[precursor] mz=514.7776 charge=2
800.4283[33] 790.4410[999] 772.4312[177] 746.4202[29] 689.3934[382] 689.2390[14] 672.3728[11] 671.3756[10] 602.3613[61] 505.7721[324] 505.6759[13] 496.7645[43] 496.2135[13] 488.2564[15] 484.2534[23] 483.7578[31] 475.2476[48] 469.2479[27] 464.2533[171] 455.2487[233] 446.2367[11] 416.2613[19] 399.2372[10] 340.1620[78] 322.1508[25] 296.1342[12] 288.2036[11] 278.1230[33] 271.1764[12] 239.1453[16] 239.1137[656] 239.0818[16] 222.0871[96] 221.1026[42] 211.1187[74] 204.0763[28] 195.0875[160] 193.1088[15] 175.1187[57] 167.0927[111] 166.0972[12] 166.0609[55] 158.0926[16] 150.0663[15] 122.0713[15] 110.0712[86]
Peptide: THTSSVQIR (prob. 99%)
Formula: C42H73N15O15
Monoisotopic mass: 1027.5411 Da
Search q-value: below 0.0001
Order taken from the database: S5-V6
Peak labels:
800.4283[33] [unknown] 790.4410[999] [y7+] 772.4312[177] [y7-H2O+] 746.4202[29] [unknown] 689.3934[382] [y6+] 689.2390[14] [unknown] 672.3728[11] [y6-NH3+] 671.3756[10] [unknown] 602.3613[61] [y5+] 505.7721[324] [parent-H2O++] 505.6759[13] [unknown] 496.7645[43] [unknown] 496.2135[13] [b5-H2O+] 488.2564[15] [unknown] 484.2534[23] [unknown] 483.7578[31] [unknown] 475.2476[48] [unknown] 469.2479[27] [unknown] 464.2533[171] [y8++] 455.2487[233] [y8-H2O++] 446.2367[11] [unknown] 416.2613[19] [y3+] 399.2372[10] [y3-NH3+] 340.1620[78] [b3+] 322.1508[25] [b3-H2O+] 296.1342[12] [unknown] 288.2036[11] [y2+] 278.1230[33] [unknown] 271.1764[12] [y2-NH3+] 239.1453[16] [unknown] 239.1137[656] [b2+] 239.0818[16] [unknown] 222.0871[96] [unknown] 221.1026[42] [b2-H2O+] 211.1187[74] [a2+] 204.0763[28] [unknown] 195.0875[160] [unknown] 193.1088[15] [unknown] 175.1187[57] [y1+] 167.0927[111] [unknown] 166.0972[12] [unknown] 166.0609[55] [unknown] 158.0926[16] [y1-NH3+] 150.0663[15] [unknown] 122.0713[15] [unknown] 110.0712[86] [Imm-H]

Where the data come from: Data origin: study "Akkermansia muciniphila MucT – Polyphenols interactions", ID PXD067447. Material from Akkermansia muciniphila ATCC BAA-835 was analysed. Sample conditions: strain: MucT (ATCC BAA-835); material: cells; medium: basal medium; treatment: vehicle control; time: 21 h. Protein digestion was performed with trypsin. Instrument used: Orbitrap Exploris 480. Fragmentation used: HCD.